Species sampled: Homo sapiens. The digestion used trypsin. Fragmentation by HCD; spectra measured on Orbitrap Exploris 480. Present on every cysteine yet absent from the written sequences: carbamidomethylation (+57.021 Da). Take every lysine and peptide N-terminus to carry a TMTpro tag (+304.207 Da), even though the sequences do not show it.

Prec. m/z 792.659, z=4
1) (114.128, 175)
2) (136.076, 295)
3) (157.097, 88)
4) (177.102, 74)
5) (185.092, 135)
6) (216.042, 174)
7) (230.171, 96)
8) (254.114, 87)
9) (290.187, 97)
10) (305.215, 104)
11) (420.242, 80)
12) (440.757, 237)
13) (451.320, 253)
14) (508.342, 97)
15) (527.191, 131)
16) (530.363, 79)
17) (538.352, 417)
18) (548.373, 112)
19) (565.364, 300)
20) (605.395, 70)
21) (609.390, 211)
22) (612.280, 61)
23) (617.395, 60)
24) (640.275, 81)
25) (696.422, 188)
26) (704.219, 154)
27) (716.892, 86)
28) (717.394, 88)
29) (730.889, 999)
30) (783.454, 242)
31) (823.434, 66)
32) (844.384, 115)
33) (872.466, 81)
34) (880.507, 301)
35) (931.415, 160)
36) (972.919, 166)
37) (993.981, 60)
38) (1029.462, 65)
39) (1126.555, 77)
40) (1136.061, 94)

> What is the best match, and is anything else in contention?
DTCYSPKPSVY[Phospho]LSTPSSASK, probable

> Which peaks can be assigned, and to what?
ion	m/z
Imm-Y	136.076
internal SP-CO	157.097
internal SP	185.092
Imm-Y(ph)	216.042
intact tag	305.215
b(1)	420.242
y(6) 2+	440.757
y(1)	451.320
internal PSVY[Phospho]	527.191
internal PK	530.363
y(2)	538.352
y(3)	609.390
internal SPK	617.395
internal PSVY[Phospho]L	640.275
y(4)	696.422
b(7) 2+	730.889
y(5)	783.454
b(4)	844.384
b(10) 2+	872.466
y(6)	880.507
b(5)	931.415
b(11) 2+	993.981

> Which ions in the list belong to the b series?
b1, b4, b5, b7, b10 and b11.

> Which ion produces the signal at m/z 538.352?
The ion at m/z 538.352 is y(2), corresponding to the last 2 residues (SK), charge 1+.